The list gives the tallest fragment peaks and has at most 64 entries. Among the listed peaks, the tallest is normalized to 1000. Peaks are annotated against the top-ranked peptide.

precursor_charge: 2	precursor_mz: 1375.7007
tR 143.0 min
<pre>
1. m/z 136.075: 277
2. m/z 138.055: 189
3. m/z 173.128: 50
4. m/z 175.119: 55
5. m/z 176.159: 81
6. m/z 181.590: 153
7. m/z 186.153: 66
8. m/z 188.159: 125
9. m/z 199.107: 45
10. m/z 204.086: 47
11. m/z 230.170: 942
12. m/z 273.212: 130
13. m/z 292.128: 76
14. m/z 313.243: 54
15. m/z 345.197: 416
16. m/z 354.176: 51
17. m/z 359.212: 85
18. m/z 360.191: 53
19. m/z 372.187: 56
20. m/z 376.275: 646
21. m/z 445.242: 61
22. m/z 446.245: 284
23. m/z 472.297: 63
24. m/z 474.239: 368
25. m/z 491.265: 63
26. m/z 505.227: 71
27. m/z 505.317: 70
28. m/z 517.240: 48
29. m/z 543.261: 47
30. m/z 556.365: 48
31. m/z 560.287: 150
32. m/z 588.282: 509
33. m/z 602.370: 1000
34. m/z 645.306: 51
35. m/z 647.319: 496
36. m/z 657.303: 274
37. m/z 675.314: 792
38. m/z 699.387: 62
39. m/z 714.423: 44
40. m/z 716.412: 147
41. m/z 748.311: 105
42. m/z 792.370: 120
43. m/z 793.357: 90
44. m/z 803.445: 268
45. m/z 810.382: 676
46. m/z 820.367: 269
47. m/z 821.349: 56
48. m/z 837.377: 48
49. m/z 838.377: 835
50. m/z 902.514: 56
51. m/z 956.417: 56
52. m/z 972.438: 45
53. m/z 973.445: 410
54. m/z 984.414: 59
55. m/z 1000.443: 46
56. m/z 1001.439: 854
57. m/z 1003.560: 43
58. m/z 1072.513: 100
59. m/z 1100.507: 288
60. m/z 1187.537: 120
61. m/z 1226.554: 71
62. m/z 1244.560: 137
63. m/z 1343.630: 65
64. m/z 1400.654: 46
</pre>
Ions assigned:
376.275 y1
505.317 y2
602.370 y3
716.412 y4
803.445 y5
902.514 y6
1003.560 y7
345.197 b1
474.239 b2
588.282 b3
675.314 b4
838.377 b5
1001.439 b6
1100.507 b7
1187.537 b8
1244.560 b9
1343.630 b10
1400.654 b11
699.387 y4-NH3
657.303 b4-H2O
820.367 b5-H2O
821.349 b5-NH3
984.414 b6-NH3
1226.554 b9-H2O
446.245 a2
560.287 a3
647.319 a4
810.382 a5
973.445 a6
1072.513 a7
292.128 int GAY
136.075 immonium Y
230.170 tag ion
Proposed peptide: (tmt)-DENSYYVSGVGAYLTVSNPEK(tmt) - 99%
Modifications: a TMT 6/10/11-plex tag on the N-terminus and a TMT 6/10/11-plex tag on K21 | Elemental formula: C117[13C]8H190N26[15N]2O41 | Explained intensity: 83% | Bonds covered: 18 of 20 | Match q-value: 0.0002 | Precursor neutral mass: 2749.387 Da | Order not shown by the fragments: A12-L14

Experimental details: Sampled organism(s): Sus scrofa domesticus. Conditions of this sample: material: lung tissue; tmt mix: control and hydrogen sulfide inhalation lung samples; fraction: fraction 4. The enzyme used for digestion was trypsin. Instrument: Orbitrap Fusion Lumos (fragmentation by HCD).